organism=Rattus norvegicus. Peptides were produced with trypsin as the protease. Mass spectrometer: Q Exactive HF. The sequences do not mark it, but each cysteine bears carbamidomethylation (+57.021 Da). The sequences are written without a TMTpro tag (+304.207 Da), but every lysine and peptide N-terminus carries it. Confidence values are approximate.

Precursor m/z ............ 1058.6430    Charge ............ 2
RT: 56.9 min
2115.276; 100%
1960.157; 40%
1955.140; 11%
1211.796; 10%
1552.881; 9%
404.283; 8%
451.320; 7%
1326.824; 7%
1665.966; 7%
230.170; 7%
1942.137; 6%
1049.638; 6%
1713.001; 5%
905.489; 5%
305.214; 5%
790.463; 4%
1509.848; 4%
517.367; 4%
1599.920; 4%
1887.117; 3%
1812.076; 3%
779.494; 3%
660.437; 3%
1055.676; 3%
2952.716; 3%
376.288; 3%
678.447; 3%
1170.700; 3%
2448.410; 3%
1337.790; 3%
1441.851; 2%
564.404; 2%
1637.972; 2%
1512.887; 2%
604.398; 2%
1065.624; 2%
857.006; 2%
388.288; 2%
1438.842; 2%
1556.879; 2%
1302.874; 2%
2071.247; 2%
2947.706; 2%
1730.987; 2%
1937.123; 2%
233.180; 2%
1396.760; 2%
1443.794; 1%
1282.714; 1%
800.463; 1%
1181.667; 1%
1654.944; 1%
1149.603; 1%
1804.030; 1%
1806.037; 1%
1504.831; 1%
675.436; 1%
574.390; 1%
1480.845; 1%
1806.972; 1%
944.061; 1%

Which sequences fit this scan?
VLSADDKTNIK
Conf.: almost certain

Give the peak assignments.
451.320 y1, 564.404 y2, 678.447 y3, 779.494 y4, 1211.796 y5, 1326.824 y6, 1441.851 y7, 1512.887 y8, 1599.920 y9, 800.463 y9++, 1713.001 y10, 857.006 y10++, 404.283 b1, 517.367 b2, 604.398 b3, 675.436 b4, 790.463 b5, 905.489 b6, 1337.790 b7, 1438.842 b8, 1552.881 b9, 1665.966 b10, 660.437 y3-H2O, 376.288 a1, 1637.972 a10, 1049.638 precursor-H2O++, 305.214 tag ion

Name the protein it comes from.
Hemoglobin subunit alpha-1/2 (Hba1, P01946), residues 2 to 12 (not unique: other genes encoding it, 1).

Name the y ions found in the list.
y1, y2, y3, y4, y5, y6, y7, y8, y9 and y10.

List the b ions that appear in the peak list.
b1, b2, b3, b4, b5, b6, b7, b8, b9 and b10.

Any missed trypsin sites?
Missed sites: 1, after K7.